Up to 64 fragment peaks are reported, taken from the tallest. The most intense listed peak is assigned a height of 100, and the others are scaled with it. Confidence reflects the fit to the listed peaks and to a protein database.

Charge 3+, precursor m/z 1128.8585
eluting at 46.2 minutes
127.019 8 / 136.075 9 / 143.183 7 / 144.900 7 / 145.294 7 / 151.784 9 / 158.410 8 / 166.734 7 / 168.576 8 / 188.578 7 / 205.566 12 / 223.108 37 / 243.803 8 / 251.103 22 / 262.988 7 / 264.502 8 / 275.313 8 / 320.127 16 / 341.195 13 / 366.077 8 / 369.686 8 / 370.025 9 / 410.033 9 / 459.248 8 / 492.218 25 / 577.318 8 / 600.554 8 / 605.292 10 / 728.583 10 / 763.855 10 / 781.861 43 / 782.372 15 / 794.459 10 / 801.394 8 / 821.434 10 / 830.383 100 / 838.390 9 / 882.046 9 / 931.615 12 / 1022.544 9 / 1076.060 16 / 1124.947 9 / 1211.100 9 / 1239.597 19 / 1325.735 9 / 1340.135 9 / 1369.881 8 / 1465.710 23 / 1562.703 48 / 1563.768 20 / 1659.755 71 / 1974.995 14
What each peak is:
341.20 → y3 +HGK
821.43 → y7
1562.70 → y14
781.86 → y14(2+)
1659.76 → y15 +P
830.38 → y15(2+)
251.10 → b2 +SY
320.13 → b3-H2O
492.22 → b5-H2O
605.29 → b6-H2O
223.11 → a2
136.08 → immonium Y
Top candidate: SYSATIQAFQQIAADEPPPEGC[+57.0215]NSFFSVHGK as its M+1 isotope
P(correct): 55%

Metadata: Sampled organism(s): Homo sapiens. The peptides come from proteins digested with trypsin. The technique used to fragment the peptides was HCD.